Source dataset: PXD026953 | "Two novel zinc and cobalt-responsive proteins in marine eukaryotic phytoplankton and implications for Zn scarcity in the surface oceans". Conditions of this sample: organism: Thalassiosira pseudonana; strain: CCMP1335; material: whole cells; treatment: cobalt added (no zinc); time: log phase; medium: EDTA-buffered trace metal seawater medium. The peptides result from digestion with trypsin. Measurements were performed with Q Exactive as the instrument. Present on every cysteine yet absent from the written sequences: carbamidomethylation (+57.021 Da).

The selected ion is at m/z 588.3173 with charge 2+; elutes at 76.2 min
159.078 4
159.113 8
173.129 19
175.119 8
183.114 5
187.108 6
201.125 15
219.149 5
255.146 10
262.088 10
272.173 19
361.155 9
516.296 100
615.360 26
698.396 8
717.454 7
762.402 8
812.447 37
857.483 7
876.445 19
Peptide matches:
1. LSVNM(ox)VPFPR (99%)
Modified residues: oxidation on M5 | Calculated monoisotopic mass: 1174.6169 Da | Error: +2.7 ppm | Explained intensity: 91% | Cleavages seen: 7 of 9 | Protein match: Tubulin beta chain (TUB3, B8BRR6) | Order not fixed by the main ion series: L1-S2, P7-F8
Peak identities: int(SV-28) (159.11); a2 (173.13); y1 (175.12); b2-18 (183.11); int(SV) (187.11); b2 (201.13); y2-17 (255.15); int(NM(ox)) (262.09); y2 (272.17); int(VNM(ox)) (361.16); y4 (516.30); y5 (615.36); y6 (762.40); y7-64 (812.45); y7 (876.45)